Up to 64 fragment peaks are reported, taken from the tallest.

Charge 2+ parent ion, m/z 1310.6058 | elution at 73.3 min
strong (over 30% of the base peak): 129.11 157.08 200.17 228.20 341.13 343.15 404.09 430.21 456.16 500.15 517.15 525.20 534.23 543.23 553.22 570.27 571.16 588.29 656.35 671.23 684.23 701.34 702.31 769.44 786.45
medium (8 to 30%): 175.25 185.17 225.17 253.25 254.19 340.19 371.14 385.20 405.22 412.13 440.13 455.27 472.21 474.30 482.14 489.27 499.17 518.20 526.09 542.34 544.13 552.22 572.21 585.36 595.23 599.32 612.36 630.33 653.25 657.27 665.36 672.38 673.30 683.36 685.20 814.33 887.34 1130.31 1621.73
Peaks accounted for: {"129.11": "y1-H2O", "157.08": "a2", "185.17": "b2", "200.17": "y2-H2O", "341.13": "b4-H2O", "430.21": "y4-NH3", "456.16": "b5-H2O", "474.30": "b5", "534.23": "y5", "570.27": "b6-H2O", "571.16": "b6-NH3", "572.21": "b6-NH3 isotope", "588.29": "b6", "653.25": "y6-H2O", "671.23": "y6", "672.38": "y6 isotope", "683.36": "b7-H2O", "684.23": "b7-NH3", "685.20": "b7-NH3 isotope", "701.34": "b7", "702.31": "b7 isotope", "786.45": "y7 or a8", "814.33": "b8"}
Top candidate: ALSSDNIIWPVMYTNEDHSDNAK
Conf.: 0.90
Other candidates: none found
Modified residues: none
Molecular formula: C113H170N30O40S
Theoretical neutral mass: 2619.1911 Da
Precursor mass error: +2.3 ppm
Explained intensity: 45%
Backbone bonds with an ion: 7 of 22
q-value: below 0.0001
Protein match: Uncharacterized protein (SPN3US_0250, G5DEZ3)
Position in protein: 96-118
Order taken from the database: A1-L2, S3-D5, W9-D17, S19-K23

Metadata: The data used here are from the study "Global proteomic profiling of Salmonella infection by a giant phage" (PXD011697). The sample analysed here came from Salmonella phage SPN3US. Recorded for this sample: material: cells; medium: M9CA medium with glucose. Protease: trypsin. Data acquired on Orbitrap Fusion Lumos. The fragment scans are low resolution (about ±0.5 m/z).